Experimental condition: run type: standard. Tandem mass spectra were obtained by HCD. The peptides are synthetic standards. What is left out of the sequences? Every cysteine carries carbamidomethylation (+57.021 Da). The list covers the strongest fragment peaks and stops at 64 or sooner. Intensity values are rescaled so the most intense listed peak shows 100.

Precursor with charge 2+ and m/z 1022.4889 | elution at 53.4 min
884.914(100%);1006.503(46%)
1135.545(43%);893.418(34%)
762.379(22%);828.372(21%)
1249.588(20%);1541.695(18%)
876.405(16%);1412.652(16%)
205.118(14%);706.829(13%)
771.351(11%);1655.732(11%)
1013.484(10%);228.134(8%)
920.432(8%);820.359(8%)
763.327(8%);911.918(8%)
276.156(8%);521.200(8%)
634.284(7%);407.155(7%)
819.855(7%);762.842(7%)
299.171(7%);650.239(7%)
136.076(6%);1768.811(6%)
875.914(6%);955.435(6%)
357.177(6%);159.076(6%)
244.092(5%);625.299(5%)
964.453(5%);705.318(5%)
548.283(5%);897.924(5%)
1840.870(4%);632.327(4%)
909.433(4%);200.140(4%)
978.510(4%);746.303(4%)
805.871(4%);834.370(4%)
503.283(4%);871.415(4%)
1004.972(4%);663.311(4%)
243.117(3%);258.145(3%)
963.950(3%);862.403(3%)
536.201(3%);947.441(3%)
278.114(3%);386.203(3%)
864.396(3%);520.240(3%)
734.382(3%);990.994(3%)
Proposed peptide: DLYRDVMLENYENLASV
P(correct): 99%
Modifications: none
Formula: C89H138N22O31S
Bond coverage: 13 of 16
Neutral mass: 2042.963 Da
Stretches of unproven order: D1-R4
Labelled peaks:
884.914(100%) b14²⁺;1006.503(46%) b8
1135.545(43%) b9;893.418(34%) b7
762.379(22%) b6;828.372(21%) b13²⁺
1249.588(20%) b10;1541.695(18%) b12
876.405(16%) ?;1412.652(16%) b11
205.118(14%) y2;706.829(13%) b11²⁺
771.351(11%) b12²⁺;1655.732(11%) b13
1013.484(10%) precursor-H2O²⁺;228.134(8%) int. NL
920.432(8%) b15²⁺;820.359(8%) b13-NH3²⁺ isotope
763.327(8%) ?;911.918(8%) b15-NH3²⁺
276.156(8%) y3;521.200(8%) int. NYEN
634.284(7%) ?;407.155(7%) int. ENY
819.855(7%) b13-NH3²⁺;762.842(7%) b12-NH3²⁺
299.171(7%) int. NLA;650.239(7%) ?
136.076(6%) Y immonium;1768.811(6%) b14
875.914(6%) b14-H2O²⁺;955.435(6%) b16-NH3²⁺
357.177(6%) int. LEN;159.076(6%) int. AS
244.092(5%) int. EN;625.299(5%) b10²⁺
964.453(5%) b16²⁺ isotope;705.318(5%) ?
548.283(5%) b4;897.924(5%) ?
1840.870(4%) ?;632.327(4%) y6
909.433(4%) y8;200.140(4%) int. NL-CO
978.510(4%) a8;746.303(4%) ?
805.871(4%) ?;834.370(4%) ?
503.283(4%) y5;871.415(4%) ?
1004.972(4%) ?;663.311(4%) b5
243.117(3%) ?;258.145(3%) y3-H2O
963.950(3%) b16²⁺;862.403(3%) ?
536.201(3%) int. ENYE;947.441(3%) ?
278.114(3%) int. NY;386.203(3%) int. NLAS
864.396(3%) ?;520.240(3%) int. LENY
734.382(3%) a6;990.994(3%) ?